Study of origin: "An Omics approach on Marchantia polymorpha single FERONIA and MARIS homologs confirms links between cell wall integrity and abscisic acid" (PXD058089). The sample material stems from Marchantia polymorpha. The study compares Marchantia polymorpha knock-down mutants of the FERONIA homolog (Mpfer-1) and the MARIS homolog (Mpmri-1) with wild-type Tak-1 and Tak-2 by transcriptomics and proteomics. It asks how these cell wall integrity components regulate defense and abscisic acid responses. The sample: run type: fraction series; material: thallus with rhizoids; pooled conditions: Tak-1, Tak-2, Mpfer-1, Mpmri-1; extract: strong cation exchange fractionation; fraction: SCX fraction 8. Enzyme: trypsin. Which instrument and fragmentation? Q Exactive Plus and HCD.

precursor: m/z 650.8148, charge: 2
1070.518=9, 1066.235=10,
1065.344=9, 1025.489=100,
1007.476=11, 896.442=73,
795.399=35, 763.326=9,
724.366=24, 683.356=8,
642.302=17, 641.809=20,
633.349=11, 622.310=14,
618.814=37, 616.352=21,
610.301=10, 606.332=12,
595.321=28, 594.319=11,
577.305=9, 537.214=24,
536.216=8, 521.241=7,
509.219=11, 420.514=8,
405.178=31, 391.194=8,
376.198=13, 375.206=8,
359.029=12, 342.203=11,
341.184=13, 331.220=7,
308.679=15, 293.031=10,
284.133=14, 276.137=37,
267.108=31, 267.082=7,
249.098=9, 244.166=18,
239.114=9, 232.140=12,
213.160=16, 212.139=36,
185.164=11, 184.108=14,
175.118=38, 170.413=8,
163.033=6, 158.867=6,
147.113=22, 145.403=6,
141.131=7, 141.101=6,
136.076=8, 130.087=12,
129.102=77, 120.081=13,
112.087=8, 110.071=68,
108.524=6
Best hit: M[Oxidation]KETAESYLGR (confidence 99%)
Modified residues: oxidation on M1
Monoisotopic mass: 1299.6129 Da
Cleavages seen: 8 of 10
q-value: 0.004
Protein: Uncharacterized protein (AXG93_1962s1700, A0A176WF98)
Organism: Marchantia polymorpha
Observed mass: 1299.615 Da
Residues the ladder does not order: S7-L9
Ion assignments:
* 175.118 = y1
* 232.140 = y2
* 595.321 = y5
* 724.366 = y6
* 795.399 = y7
* 896.442 = y8
* 1025.489 = y9
* 577.305 = y10++
* 276.137 = b2
* 405.178 = b3
* 1007.476 = y9-H2O
* 212.139 = b2-CH4SO
* 341.184 = b3-CH4SO
* 618.814 = p-CH4SO++
* 641.809 = p-H2O++
* 642.302 = p-NH3++
* 112.087 = R-NH3 immonium
* 136.076 = Y immonium